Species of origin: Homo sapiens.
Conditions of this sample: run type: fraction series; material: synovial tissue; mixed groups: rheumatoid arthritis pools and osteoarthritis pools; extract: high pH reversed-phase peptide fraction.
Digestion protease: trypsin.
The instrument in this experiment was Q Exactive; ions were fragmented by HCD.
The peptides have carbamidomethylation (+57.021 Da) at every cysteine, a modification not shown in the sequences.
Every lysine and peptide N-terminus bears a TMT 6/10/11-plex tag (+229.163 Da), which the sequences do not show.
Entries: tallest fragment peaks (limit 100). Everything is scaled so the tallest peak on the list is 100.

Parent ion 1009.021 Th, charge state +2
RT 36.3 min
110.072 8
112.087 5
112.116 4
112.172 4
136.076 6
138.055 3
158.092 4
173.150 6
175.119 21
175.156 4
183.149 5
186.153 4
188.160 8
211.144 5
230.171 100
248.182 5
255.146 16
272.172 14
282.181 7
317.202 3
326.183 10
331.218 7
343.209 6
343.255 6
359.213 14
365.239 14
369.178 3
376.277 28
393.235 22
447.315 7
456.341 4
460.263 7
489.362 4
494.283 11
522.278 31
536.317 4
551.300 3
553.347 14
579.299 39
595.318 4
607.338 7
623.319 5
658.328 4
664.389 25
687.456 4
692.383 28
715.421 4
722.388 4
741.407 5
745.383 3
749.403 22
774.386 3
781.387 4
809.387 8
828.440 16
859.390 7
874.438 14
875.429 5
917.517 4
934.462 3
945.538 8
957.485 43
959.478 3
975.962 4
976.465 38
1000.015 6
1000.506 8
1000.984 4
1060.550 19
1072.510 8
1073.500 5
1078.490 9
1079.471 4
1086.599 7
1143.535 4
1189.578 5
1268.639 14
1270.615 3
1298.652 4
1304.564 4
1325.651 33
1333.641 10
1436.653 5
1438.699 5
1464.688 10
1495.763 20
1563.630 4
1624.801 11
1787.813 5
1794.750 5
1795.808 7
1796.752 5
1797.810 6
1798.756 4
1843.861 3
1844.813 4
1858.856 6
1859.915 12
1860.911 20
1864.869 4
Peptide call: YEGIGPVDESGMPIAPR (secure, 99%)
Modifications: only the fixed ones | Monoisotopic mass: 2016.0189 Da | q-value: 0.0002 | Protein match: Vinexin (SORBS3, O60504) | Taxon: Homo sapiens | Order taken from the database: P6-V7, P13-I14
Fragment ions: y1 175.12; y2 272.17; y3 343.21; y5 553.35; y7 741.41; y8 828.44; y9 957.49; y10 1072.51; y12 1268.64; y13 1325.65; y15 1495.76; y16 1624.80; b1 393.24; b2 522.28; b3 579.30; b4 692.38; b5 749.40; b8 1060.55; b11 1333.64; b12 1464.69; y1-17 158.09; y2-17 255.15; y3-17 326.18; y5-17 536.32; a1 365.24; a2 494.28; a3 551.30; a4 664.39; prec-18(2+) 1000.02; prec-17(2+) 1000.51; internal-PI-28 183.15; internal-PI 211.14; internal-PIA 282.18; internal-GPVD 369.18; Imm-R-17 112.09; Imm-Y 136.08; intact tag 230.17